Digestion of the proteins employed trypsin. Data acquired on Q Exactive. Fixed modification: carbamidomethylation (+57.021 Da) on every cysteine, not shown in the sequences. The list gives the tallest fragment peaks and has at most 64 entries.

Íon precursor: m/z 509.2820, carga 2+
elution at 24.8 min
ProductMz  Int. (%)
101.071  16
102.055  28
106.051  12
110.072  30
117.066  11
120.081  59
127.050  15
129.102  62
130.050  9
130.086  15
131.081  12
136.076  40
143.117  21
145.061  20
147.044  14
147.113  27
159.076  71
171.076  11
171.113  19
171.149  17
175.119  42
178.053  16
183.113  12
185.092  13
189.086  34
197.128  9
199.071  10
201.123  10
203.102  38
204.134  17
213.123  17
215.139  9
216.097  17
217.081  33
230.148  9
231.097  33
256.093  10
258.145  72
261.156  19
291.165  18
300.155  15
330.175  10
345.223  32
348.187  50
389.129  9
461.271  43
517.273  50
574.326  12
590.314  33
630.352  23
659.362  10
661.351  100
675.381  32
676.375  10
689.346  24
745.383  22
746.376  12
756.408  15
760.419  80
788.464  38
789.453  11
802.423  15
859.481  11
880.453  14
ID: TGVVAEIGSGK
Conf.: 99%
Elemental formula: C43H76N12O16
Precursor error: -0.8 ppm
Share of listed intensity explained: 42%
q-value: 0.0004
Precursor neutral mass: 1016.549 Da
Residues the ladder does not order: T1-G2
Marked peaks: [(102.055, "imm E"), (129.102, "y1-H2O"), (130.086, "y1-NH3"), (131.081, "a2"), (147.113, "y1"), (159.076, "b2"), (204.134, "y2"), (230.148, "a3"), (258.145, "b3"), (291.165, "y3"), (300.155, "VAE internal"), (330.175, "y4-H2O"), (348.187, "y4"), (461.271, "y5"), (590.314, "y6"), (661.351, "y7"), (760.419, "y8"), (859.481, "y9")]